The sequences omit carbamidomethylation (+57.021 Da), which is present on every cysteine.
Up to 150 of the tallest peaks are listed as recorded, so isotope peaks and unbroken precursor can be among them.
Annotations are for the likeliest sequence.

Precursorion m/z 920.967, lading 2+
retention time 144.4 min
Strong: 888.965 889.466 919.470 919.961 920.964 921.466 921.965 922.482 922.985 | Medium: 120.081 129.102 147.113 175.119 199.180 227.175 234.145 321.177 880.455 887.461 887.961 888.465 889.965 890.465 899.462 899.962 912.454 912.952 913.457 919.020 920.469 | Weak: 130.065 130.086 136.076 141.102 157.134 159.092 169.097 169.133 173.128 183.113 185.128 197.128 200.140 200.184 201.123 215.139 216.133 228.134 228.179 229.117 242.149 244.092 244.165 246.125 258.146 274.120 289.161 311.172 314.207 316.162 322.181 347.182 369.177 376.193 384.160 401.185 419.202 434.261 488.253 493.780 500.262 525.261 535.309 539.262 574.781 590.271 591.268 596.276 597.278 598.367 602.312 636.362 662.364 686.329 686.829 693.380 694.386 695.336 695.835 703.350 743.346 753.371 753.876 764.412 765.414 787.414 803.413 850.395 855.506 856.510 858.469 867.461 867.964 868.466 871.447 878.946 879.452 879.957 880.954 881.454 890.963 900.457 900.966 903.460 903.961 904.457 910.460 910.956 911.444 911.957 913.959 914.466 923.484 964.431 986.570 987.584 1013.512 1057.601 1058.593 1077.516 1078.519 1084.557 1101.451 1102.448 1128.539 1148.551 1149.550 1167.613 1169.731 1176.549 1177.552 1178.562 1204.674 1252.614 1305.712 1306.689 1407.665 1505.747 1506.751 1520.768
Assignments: y1 +K = 147.113 | y2 +S = 234.145 | y3 +S = 321.177 | y4 +L = 434.261 | y5 +T = 535.309 | y6 +T = 636.362 | y7 +G = 693.380 | y8 +A = 764.412 | b2 +(carb)-FR = 347.182 | b4 +QD = 590.271 | b5 +L = 703.350 | b6 +M(ox) = 850.395 | b7 +N = 964.431 | b8 +I = 1077.516 | b8(2+) = 539.262 | b9 +A = 1148.551 | b9(2+) = 574.781 | b12 +GTT = 1407.665 | b13 +L = 1520.768 | y1-H2O = 129.102 | y1-NH3 = 130.086 | y2-H2O = 216.133 | b5-NH3 = 686.329 | b8-CH4SO = 1013.512 | b9-CH4SO = 1084.557 | b12-H2O(2+) = 695.336 | precursor-CH4SO(2+) = 888.965 | precursor-H2O(2+) = 911.957 | precursor-NH3(2+) = 912.454 | precursor(2+) = 920.964 | int. IAG = 242.149 | int. LM(ox)NI = 488.253 | imm. F = 120.081 | y3+i = 322.181 | b4+i = 591.268 | y7+i = 694.386 | b12-H2O(2+)+i = 695.835 | y8+i = 765.414 | precursor-CH4SO(2+)+i = 889.466 | precursor-CH4SO(2+)+2i = 889.965 | precursor-CH4SO(2+)+3i = 890.465 | precursor-NH3(2+)+i = 912.952 | precursor-NH3(2+)+2i = 913.457 | precursor-NH3(2+)+3i = 913.959 | precursor(2+)+i = 921.466 | precursor(2+)+2i = 921.965 | b8+i = 1078.519 | b9+i = 1149.550
Top candidate: (carb)-FRQDLM(ox)NIAGTTLSSK (moderate)
Precursor neutral mass: 1839.919 Da

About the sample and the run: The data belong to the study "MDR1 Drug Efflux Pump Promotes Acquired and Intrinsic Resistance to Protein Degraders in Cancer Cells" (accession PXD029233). The sample analysed here came from Homo sapiens. The sample: strain: SUM159; material: cancer cells; resistance: MZ1-resistant; extract: total proteome. Digestion enzyme: trypsin. Note that fragmentation was by HCD.